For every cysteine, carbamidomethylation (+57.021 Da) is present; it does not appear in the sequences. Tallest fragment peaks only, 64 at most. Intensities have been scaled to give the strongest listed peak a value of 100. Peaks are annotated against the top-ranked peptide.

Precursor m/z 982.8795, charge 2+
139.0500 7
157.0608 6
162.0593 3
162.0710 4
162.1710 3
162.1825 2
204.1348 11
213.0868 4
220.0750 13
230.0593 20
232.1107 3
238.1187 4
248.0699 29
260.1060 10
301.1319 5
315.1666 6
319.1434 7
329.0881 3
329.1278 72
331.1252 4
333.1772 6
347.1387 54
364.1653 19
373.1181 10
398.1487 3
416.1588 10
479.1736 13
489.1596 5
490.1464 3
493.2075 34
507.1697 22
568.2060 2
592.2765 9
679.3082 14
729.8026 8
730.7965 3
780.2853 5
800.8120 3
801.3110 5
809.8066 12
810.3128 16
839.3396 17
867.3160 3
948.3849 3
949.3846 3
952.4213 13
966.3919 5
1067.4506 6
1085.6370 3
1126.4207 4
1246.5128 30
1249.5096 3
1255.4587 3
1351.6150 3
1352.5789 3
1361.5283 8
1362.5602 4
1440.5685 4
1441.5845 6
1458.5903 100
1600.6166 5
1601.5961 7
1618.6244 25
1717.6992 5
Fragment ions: no assignments
Candidate sequences: not identified
Observed mass: 1963.744 Da

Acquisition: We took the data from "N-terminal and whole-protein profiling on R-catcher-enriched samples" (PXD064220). Organism(s): Homo sapiens. The study purifies N-terminally arginylated proteins and their interacting partners from human cell lines (HMEC and T-47D) using the R-catcher affinity reagent. The enriched proteins are profiled by N-terminomics and whole-protein proteomics. These runs are the whole-protein (global) analysis, split into high-pH reversed-phase fractions across four samples. Protein cleavage by trypsin. MS/MS on Q Exactive, fragmentation by HCD.